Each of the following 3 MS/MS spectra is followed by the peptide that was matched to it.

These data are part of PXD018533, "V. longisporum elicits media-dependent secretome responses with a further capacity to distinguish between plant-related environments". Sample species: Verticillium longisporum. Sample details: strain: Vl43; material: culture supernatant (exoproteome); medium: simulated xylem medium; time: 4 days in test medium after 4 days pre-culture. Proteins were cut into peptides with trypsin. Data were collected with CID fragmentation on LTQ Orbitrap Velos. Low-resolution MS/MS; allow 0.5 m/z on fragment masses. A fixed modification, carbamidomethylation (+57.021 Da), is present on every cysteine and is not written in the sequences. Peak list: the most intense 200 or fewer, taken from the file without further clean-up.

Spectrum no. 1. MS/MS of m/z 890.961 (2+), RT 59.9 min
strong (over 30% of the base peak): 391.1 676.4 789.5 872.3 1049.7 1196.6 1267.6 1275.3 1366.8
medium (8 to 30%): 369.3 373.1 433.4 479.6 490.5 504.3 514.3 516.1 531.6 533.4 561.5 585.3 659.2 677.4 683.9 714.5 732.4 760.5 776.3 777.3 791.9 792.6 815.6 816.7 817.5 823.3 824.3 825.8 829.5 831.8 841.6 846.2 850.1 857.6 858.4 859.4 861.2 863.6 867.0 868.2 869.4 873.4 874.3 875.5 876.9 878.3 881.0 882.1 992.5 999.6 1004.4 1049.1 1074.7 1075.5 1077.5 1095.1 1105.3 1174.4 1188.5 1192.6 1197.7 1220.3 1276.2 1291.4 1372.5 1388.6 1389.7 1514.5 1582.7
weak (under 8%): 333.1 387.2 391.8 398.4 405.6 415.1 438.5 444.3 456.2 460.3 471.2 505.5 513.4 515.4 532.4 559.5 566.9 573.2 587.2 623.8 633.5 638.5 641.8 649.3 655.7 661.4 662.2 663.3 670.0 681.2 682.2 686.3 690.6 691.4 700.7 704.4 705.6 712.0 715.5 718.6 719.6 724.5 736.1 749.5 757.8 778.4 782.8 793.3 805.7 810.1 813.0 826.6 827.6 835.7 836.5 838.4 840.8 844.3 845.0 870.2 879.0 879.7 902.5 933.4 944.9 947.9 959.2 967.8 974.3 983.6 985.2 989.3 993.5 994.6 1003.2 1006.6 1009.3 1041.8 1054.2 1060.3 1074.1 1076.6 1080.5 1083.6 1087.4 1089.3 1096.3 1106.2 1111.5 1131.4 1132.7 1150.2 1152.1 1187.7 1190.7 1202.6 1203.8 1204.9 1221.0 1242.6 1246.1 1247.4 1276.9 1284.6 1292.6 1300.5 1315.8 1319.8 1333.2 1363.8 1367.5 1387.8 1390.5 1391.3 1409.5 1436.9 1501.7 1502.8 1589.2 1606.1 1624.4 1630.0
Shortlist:
#1 VVDTVAFM(ox)LIDAVESR, 0.99
Explained peaks: 387.2 [a4+]; 391.1 [y3+]; 490.5 [y4+]; 514.3 [b5+]; 515.4 [b5+ isotope]; 561.5 [y5+]; 585.3 [b6+]; 676.4 [y6+]; 677.4 [y6+ isotope]; 683.9 [y12++]; 714.5 [b7-H2O+]; 715.5 [b7-H2O+ isotope]; 732.4 [b7+]; 789.5 [y7+]; 791.9 [y14++]; 841.6 [y15++]; 902.5 [y8+]; 992.5 [b9+]; 1049.7 [y9+]; 1196.6 [y10+]; 1197.7 [y10+ isotope]; 1267.6 [y11+]; 1366.8 [y12+]; 1582.7 [y14+]

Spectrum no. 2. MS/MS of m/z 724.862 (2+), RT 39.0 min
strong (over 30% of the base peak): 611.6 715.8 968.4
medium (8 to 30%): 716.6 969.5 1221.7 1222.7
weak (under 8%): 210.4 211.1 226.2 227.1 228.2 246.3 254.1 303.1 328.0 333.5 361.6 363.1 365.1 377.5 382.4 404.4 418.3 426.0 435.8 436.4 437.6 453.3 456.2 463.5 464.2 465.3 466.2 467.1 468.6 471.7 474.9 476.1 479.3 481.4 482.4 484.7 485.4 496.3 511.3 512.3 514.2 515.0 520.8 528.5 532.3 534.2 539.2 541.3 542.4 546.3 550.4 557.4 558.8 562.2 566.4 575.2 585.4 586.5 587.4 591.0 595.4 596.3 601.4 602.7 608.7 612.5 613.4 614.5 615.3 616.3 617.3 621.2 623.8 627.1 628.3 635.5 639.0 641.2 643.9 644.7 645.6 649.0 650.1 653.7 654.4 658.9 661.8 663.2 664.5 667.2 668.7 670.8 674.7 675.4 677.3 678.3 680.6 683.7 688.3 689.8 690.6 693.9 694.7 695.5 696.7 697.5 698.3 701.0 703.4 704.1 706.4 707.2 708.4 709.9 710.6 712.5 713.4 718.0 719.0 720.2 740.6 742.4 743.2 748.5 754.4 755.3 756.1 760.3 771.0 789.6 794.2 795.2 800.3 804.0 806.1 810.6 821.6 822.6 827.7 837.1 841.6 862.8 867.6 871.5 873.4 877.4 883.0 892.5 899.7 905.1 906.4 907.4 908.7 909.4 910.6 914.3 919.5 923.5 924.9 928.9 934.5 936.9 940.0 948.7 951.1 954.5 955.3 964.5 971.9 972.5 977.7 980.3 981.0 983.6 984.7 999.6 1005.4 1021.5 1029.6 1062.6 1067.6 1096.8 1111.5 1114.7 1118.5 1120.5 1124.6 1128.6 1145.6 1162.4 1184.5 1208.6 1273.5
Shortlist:
#1 QVPGVPEFEYQR, 0.90
Explained peaks: 436.4 [y6++]; 464.2 [b5-NH3+]; 465.3 [b5-NH3+ isotope]; 481.4 [b5+]; 482.4 [b5+ isotope]; 611.6 [y10++]; 715.8 [precursor-H2O++]; 968.4 [y7+]; 969.5 [y7+ isotope]; 1221.7 [y10+]; 1222.7 [y10+ isotope]

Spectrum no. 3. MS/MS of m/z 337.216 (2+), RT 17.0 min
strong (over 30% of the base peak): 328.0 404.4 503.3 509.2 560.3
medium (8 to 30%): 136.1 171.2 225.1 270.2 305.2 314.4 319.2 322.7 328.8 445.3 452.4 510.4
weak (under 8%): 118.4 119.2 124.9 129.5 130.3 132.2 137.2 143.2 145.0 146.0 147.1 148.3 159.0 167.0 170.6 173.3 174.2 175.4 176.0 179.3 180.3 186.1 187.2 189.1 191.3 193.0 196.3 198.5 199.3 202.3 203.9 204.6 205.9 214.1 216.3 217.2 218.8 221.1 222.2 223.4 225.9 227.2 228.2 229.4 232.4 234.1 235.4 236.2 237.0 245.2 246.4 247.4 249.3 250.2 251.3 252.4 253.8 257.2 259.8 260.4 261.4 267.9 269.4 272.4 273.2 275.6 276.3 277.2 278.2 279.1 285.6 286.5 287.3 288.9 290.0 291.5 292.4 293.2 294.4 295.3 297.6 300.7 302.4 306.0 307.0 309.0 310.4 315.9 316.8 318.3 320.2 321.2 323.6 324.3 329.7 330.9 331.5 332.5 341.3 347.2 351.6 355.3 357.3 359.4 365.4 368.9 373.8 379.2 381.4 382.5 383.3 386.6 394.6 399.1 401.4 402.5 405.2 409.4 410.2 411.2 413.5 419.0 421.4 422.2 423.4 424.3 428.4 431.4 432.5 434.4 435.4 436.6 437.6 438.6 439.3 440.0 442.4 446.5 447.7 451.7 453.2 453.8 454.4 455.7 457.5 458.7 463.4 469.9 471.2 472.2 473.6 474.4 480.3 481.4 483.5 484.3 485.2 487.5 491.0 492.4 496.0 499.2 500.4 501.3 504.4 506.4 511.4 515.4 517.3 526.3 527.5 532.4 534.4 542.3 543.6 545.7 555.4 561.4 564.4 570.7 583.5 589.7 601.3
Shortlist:
#1 IGVVTGK, 0.99
Explained peaks: 143.2 [a2+]; 147.1 [y1+]; 171.2 [b2+]; 187.2 [y2-NH3+]; 270.2 [b3+]; 305.2 [y3+]; 328.0 [precursor-H2O++]; 404.4 [y4+]; 405.2 [y4+ isotope]; 452.4 [b5-H2O+]; 453.2 [b5-H2O+ isotope]; 503.3 [y5+]; 504.4 [y5+ isotope]; 509.2 [b6-H2O+]; 510.4 [b6-H2O+ isotope]; 560.3 [y6+]; 561.4 [y6+ isotope]